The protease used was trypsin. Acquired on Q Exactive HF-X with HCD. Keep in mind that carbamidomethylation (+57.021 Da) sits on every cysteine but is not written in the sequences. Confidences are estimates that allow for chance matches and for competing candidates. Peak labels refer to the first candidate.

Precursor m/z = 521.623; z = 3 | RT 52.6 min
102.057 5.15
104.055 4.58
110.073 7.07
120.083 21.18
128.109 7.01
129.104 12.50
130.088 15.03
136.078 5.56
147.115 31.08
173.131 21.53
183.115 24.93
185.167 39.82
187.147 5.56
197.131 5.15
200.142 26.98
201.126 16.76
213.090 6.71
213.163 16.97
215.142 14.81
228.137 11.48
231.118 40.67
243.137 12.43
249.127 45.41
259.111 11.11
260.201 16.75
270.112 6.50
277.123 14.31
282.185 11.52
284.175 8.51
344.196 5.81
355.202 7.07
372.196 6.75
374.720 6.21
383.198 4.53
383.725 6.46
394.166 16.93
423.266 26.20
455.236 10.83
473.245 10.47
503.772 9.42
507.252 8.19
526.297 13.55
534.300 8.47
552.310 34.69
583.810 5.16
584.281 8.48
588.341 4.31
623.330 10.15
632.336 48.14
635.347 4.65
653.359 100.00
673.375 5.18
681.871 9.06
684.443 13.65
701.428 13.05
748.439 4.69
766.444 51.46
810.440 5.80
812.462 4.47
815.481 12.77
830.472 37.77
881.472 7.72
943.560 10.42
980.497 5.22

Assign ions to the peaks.
y1 147.115
y2 284.175
y5 673.375
y6 810.440
y7 881.472
y10 2+ 583.810
y11 2+ 632.336
y12 2+ 681.871
b2 201.126
y1-H2O 129.104
y1-NH3 130.088
y11-H2O 2+ 623.330
b2-H2O 183.115
b3-H2O 282.185
a2 173.131
int. PDG 270.112
int. PDGI 383.198
immonium E 102.057
immonium H 110.073
immonium F 120.083

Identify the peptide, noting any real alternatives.
VTVPDGIAHFLEHK, probability 0.99
Probable second peptide in the scan: EFLTEYLK (2+, m/z 521.78): y2 260.201, b2 277.123, y3 423.266, y4 552.310, y5 653.359, y6 766.444